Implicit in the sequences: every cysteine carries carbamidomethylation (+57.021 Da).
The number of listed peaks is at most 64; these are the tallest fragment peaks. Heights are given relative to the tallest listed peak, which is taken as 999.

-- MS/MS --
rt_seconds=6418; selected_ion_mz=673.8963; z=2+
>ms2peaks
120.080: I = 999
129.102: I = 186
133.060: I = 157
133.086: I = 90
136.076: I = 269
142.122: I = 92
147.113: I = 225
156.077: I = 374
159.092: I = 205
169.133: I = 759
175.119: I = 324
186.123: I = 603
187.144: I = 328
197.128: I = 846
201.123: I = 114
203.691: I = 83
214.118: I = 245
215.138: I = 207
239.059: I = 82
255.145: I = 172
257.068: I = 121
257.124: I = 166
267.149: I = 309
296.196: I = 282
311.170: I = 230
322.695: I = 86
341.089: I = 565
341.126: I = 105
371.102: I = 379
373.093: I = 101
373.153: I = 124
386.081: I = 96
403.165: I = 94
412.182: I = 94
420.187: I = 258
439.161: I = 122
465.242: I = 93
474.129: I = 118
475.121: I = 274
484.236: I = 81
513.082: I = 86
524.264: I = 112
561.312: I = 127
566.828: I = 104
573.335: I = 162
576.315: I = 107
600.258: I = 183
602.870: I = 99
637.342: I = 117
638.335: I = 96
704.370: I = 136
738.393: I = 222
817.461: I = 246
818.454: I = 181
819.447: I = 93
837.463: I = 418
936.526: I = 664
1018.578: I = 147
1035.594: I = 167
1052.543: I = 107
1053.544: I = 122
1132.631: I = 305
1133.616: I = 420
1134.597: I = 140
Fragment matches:
- 197.128: b2-H2O
- 936.526: y7
- 837.463: y6
- 187.144: a2
- 175.119: y1
- 296.196: int(PVV)
- 136.076: imm. Y
- 738.393: y5
- 215.138: b2
- 159.092: imm. W
- 1035.594: y8
- 1018.578: y8-NH3
- 637.342: y4
- 524.264: y3
- 566.828: y9^2
- 819.447: y6-H2O
Peptide matches:
#1 LTPVVVTLWYR, 99%
Modifications: none; Precursor error: +1.7 ppm; Share of listed intensity explained: 31%; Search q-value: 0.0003; Observed mass: 1345.778 Da; Cleavage: one end was not made by the enzyme

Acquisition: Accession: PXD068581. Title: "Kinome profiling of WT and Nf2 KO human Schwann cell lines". Origin (species): Homo sapiens. Sample details: strain: hTERT ipn02.3 2lambda Schwann cell line; material: cultured Schwann cells; genotype: NF2 knockout; clone: NF2 knockout clone 3; medium: DMEM with 10% fetal bovine serum; extract: multiplexed kinase inhibitor bead (MIB) enrichment. The digesting enzyme was trypsin. The measurements used Q Exactive HF as the mass spectrometer and HCD for fragmentation.